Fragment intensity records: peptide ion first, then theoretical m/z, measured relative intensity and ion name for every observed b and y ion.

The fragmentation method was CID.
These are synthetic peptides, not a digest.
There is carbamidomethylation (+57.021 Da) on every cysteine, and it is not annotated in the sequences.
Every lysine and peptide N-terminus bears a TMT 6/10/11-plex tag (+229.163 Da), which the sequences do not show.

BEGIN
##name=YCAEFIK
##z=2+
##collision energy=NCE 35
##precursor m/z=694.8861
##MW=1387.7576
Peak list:
{376.276, 1000} y1
{393.234, 520} b1
{489.360, 510} y2
{553.264, 480} b2
{624.301, 320} b3
{636.428, 960} y3
{753.344, 990} b4
{765.471, 390} y4
{836.508, 560} y5
{900.412, 810} b5
{996.539, 990} y6
{1013.496, 710} b6
END

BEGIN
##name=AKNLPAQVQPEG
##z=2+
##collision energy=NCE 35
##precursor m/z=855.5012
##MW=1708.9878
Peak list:
{302.135, 40} y3
{527.345, 20} b6^2+
{591.374, 140} b7^2+
{640.908, 230} b8^2+
{658.465, 10} b2
{704.937, 1000} b9^2+
{753.464, 20} b10^2+
{772.508, 20} b3
{817.985, 110} b11^2+
{825.410, 40} y8
{885.592, 80} b4
{1053.682, 20} b6
{1181.741, 40} b7
{1280.809, 70} b8
{1408.868, 90} b9
{1409.795, 80} y11
END

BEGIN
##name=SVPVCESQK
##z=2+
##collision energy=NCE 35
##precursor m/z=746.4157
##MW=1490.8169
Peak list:
{317.202, 240} b1
{376.276, 100} y1
{416.271, 310} b2
{504.334, 30} y2
{538.784, 30} y7^2+
{588.318, 70} y8^2+
{591.366, 150} y3
{612.392, 50} b4
{720.409, 60} y4
{772.422, 20} b5
{880.440, 90} y5
{901.465, 100} b6
{979.508, 20} y6
{988.497, 20} b7
{1076.561, 1000} y7
{1116.556, 50} b8
{1175.629, 90} y8
END

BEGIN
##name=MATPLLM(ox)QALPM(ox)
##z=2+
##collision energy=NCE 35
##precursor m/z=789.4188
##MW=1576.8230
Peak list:
{263.106, 390} y2
{361.211, 10} b1
{376.190, 40} y3
{533.295, 30} b3
{575.286, 40} y5
{630.348, 20} b4
{722.321, 50} y6
{743.432, 80} b5
{835.405, 20} y7
{856.516, 30} b6
{1003.552, 50} b7
{1045.542, 30} y9
{1131.610, 20} b8
{1202.647, 70} b9
{1315.732, 1000} b10
{1412.784, 10} b11
END

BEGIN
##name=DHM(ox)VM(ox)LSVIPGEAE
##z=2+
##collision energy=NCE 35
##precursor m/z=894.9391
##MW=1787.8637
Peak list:
{345.197, 10} b1
{502.214, 700} y5
{538.259, 20} b7^2+
{587.794, 50} b8^2+
{615.298, 150} y6
{644.336, 100} b9^2+
{692.862, 10} b10^2+
{721.373, 10} b11^2+
{728.360, 20} b4
{785.894, 70} b12^2+
{801.399, 10} y8
{821.413, 70} b13^2+
{875.395, 10} b5
{988.479, 50} b6
{1075.511, 20} b7
{1174.580, 160} b8
{1287.664, 1000} b9
END

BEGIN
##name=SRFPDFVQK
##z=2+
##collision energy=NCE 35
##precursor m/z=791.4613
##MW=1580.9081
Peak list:
{317.202, 180} b1
{376.276, 120} y1
{473.303, 100} b2
{504.334, 110} y2
{603.403, 100} y3
{620.372, 50} b3
{633.364, 20} y8^2+
{717.424, 50} b4
{750.471, 1000} y4
{832.451, 970} b5
{865.498, 20} y5
{962.551, 180} y6
{979.520, 30} b6
{1078.588, 50} b7
{1109.619, 130} y7
{1206.647, 100} b8
END

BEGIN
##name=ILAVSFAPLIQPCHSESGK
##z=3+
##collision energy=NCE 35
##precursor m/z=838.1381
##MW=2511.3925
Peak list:
{325.190, 10} y4^2+
{343.254, 180} b1
{368.706, 20} y5^2+
{376.276, 220} y1
{433.297, 130} y2
{437.235, 130} y6^2+
{456.338, 150} b2
{517.250, 40} y7^2+
{520.329, 230} y3
{527.375, 200} b3
{565.777, 650} y8^2+
{626.444, 230} b4
{629.806, 60} y9^2+
{649.372, 190} y4
{686.348, 180} y10^2+
{713.476, 200} b5
{736.404, 390} y5
{742.890, 80} y11^2+
{791.416, 590} y12^2+
{826.935, 150} y13^2+
{860.544, 180} b6
{873.463, 170} y6
{889.005, 80} b14^2+
{900.469, 90} y14^2+
{931.581, 980} b7
{932.521, 490} b15^2+
{943.985, 120} y15^2+
{993.519, 100} y16^2+
{997.043, 160} b16^2+
{1028.634, 150} b8
{1029.038, 120} y17^2+
{1033.493, 90} y7
{1040.559, 100} b17^2+
{1069.069, 70} b18^2+
{1085.580, 260} y18^2+
{1130.546, 1000} y8
{1141.718, 270} b9
{1254.802, 150} b10
{1258.605, 120} y9
{1371.689, 40} y10
{1382.861, 290} b11
{1484.773, 20} y11
{1581.826, 70} y12
{1639.944, 40} b13
END